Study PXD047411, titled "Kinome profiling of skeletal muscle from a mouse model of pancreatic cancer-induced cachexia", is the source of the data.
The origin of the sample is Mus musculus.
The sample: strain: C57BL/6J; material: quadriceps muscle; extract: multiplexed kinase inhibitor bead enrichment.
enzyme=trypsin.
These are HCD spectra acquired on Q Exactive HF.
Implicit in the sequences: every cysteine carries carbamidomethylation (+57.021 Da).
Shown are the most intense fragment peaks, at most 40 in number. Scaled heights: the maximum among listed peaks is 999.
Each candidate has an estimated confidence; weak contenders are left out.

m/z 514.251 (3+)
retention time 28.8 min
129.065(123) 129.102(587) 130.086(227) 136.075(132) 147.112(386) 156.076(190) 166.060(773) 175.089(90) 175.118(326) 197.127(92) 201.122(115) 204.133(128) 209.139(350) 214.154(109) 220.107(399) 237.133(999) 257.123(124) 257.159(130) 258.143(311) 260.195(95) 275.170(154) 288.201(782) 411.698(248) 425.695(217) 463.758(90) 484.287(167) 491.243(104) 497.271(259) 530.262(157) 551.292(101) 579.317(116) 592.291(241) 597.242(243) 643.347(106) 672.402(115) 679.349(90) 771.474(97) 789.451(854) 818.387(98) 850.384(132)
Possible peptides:
1. MAHEGALT[Dehydrated]GVTTDQK, very low, 35%
Marked peaks:
| m/z | ion |
|---|---|
| 129.10 | y1-H2O |
| 147.11 | y1 |
| 258.14 | y2-NH3 |
| 597.24 | b6 |
| 592.29 | y5 |
| 130.09 | y1-NH3 |
| 425.70 | b9²⁺ |
| 275.17 | y2 |
| 850.38 | b9 |
| 257.16 | y2-H2O |
| 491.24 | y4 |
| 175.09 | a2 |